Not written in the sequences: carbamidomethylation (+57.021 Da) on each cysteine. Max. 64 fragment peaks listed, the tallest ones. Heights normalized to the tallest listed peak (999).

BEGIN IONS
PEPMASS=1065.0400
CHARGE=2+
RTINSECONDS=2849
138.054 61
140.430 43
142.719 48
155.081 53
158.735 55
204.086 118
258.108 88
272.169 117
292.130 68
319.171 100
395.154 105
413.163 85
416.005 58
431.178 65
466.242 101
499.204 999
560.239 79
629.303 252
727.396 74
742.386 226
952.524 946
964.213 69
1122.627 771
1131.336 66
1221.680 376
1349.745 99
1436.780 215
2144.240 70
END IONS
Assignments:
mz,ion
319.171,y3 +SGR
466.242,y4 +F
629.303,y5 +Y
742.386,y6 +L
952.524,y8 +PI
1122.627,y10 +GL
1221.680,y11 +V
1349.745,y12 +Q
1436.780,y13 +S
431.178,b4
413.163,b4-H2O
560.239,b5-H2O
292.130,int FSG
Likeliest peptide: EAETFNSQVGLPILYFSGR at M+1
ID confidence: 90%
Explained intensity: 63%
Measured neutral mass: 2128.065 Da (M+1 peak)

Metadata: The biological source of the sample is Homo sapiens. Conditions of this sample: material: urine; clinical group: healthy; extract: protein fraction (ultrafiltration retentate, digested); fraction: fraction 3-5; method: LC-MS/MS, Q Exactive. Acquired with HCD fragmentation.